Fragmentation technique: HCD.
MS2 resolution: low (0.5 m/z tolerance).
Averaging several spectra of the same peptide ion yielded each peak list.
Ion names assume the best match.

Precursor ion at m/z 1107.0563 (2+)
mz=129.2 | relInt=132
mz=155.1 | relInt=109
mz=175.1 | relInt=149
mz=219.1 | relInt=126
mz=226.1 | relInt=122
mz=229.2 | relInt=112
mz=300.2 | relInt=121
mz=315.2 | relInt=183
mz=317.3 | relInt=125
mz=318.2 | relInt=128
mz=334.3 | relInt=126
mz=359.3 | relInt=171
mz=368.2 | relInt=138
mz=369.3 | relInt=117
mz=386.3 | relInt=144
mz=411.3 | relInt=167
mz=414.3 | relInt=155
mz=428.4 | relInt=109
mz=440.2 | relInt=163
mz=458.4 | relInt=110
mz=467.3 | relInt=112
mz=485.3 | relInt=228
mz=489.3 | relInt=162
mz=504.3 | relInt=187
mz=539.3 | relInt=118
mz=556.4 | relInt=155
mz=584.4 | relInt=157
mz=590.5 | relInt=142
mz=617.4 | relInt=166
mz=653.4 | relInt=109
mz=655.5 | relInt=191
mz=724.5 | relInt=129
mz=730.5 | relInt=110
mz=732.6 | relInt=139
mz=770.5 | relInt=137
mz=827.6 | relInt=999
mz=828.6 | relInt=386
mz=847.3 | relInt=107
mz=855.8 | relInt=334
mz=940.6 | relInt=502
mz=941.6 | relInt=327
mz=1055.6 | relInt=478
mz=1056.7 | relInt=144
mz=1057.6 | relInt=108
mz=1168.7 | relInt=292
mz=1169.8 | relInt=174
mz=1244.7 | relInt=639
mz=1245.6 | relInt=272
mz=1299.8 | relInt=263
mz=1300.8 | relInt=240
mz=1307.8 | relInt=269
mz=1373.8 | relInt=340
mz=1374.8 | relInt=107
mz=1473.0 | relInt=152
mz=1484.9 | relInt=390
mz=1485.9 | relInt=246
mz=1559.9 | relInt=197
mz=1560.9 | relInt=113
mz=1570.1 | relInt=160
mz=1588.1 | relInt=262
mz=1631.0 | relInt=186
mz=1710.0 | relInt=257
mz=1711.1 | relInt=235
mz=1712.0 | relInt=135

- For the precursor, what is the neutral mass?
  Computed: 2212.098 Da. Method: (m/z − 1.00728) × 2.

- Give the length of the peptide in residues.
  Residues: 20.

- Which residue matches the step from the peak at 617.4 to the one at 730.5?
  Between the peaks lies a gap of 113.1, matching leucine or isoleucine (L/I), for which the residue mass is 113.1.

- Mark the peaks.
  175.1 -> y1+ +R, 489.3 -> y4+ +SNL, 617.4 -> y5+ +Q, 730.5 -> y6+ +I, 827.6 -> y7+ +P, 940.6 -> y8+ +L, 1055.6 -> y9+ +D, 1168.7 -> y10+ +I, 1299.8 -> y11+ +M, 1484.9 -> y13+ +GQ, 1710.0 -> y15+ +PQ, 855.8 -> y15++, 318.2 -> b3+ +GLM(ox), 504.3 -> b5+ +AD, 300.2 -> b3-H2O+, 828.6 -> y7+ M+1, 941.6 -> y8+ M+1, 1056.7 -> y9+ M+1, 1169.8 -> y10+ M+1, 1300.8 -> y11+ M+1, 1485.9 -> y13+ M+1, 1711.1 -> y15+ M+1

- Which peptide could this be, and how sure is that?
  GLM(ox)ADPQGQMIDLPIQSNLR, 99%